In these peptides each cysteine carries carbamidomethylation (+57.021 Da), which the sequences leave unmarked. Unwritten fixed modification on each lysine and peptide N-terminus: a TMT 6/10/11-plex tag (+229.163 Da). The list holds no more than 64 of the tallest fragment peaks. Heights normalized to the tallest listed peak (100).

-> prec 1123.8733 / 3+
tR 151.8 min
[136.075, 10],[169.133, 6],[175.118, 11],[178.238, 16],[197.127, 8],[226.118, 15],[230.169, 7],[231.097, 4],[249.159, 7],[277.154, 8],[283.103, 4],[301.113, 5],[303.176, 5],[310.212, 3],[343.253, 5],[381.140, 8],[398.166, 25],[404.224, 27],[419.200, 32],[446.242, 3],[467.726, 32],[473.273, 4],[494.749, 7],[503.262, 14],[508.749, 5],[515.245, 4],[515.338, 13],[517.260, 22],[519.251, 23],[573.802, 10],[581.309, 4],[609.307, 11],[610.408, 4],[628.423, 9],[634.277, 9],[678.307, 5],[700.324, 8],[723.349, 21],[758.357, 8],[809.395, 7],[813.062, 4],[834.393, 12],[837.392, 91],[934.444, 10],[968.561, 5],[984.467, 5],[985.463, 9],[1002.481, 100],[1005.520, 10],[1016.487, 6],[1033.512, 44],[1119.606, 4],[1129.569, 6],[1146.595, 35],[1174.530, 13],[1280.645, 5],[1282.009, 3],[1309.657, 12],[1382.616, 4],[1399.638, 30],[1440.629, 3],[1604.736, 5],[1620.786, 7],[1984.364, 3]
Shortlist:
1) DTYNNPVIYITENGFPQGDPASLDDTQR - 99%
Chemical formula: C144[13C]4H222N37[15N]O52
Calculated mass: 3368.6000 Da
Intensity explained: 73%
From protein: Glucosylceramidase beta 3 (gene/pseudogene) (GBA3, A0ABI7ZG03)
Species: Felis catus
Observed mass: 3368.598 Da
Residues the ladder does not order: D1-T2, I10-F15, P16-Q17, G18-D19, P20-A21, S22-L23
What each peak is: 175.118 = y1 +R; 303.176 = y2 +Q; 404.224 = y3 +T; 519.251 = y4 +D; 634.277 = y5 +D; 834.393 = y7 +SL; 1002.481 = y9 +PA; 1174.530 = y11 +GD; 1399.638 = y13 +PQ; 700.324 = y13^2; 446.242 = b2 +DT; 609.307 = b3 +Y; 723.349 = b4 +N; 837.392 = b5 +N; 934.444 = b6 +P; 1033.512 = b7 +V; 1146.595 = b8 +I; 1309.657 = b9 +Y; 984.467 = y9-H2O; 985.463 = y9-NH3; 1382.616 = y13-NH3; 1016.487 = b7-NH3; 1129.569 = b8-NH3; 581.309 = a3; 809.395 = a5; 1005.520 = a7; 169.133 = int PV-CO; 197.127 = int PV; 226.118 = int PQ; 231.097 = int TE; 249.159 = int IY-CO; 277.154 = int IY; 283.103 = int ENG-H2O; 301.113 = int ENG; 310.212 = int PVI; 398.166 = int PQGD; 473.273 = int PVIY; 136.075 = Imm-Y; 230.169 = whole tag

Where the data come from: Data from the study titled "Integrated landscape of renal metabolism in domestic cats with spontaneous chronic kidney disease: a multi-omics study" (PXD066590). The specimen is from Felis catus. enzyme=trypsin. These spectra were measured on Orbitrap Fusion Lumos.